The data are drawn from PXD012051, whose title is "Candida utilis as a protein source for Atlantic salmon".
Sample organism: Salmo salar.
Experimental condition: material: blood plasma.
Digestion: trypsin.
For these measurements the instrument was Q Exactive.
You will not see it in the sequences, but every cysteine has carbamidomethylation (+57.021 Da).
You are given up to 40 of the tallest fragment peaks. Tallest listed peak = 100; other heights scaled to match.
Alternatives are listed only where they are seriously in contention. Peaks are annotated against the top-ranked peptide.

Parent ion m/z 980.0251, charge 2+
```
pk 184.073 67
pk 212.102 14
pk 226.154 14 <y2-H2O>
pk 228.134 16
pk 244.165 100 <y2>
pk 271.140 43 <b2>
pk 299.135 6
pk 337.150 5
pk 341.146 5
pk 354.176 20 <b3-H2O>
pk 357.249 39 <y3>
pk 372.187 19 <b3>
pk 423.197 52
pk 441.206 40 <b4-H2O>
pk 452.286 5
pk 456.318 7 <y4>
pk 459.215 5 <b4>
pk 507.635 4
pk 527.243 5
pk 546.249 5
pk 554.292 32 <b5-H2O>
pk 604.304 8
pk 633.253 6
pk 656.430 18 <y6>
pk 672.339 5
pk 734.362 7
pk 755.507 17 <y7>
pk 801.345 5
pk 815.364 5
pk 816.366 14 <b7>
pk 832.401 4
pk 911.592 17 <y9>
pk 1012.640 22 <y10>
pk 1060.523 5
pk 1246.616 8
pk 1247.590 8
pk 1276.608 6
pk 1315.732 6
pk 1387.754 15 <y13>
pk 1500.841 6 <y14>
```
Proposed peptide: (carb)-VQTSIDEMTGVVSIVLPK 90%
Modified residues: carbamylation on the N-terminus | Molecular formula: C85H147N21O29S | Theoretical neutral mass: 1958.0394 Da | Mass error: -1.9 ppm | Intensity explained: 63% | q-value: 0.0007 | Organism: Salmo salar | Neutral mass: 1958.036 Da | Order taken from the database: V1-Q2, D6-E7, G10-V11, S13-I14, P17-K18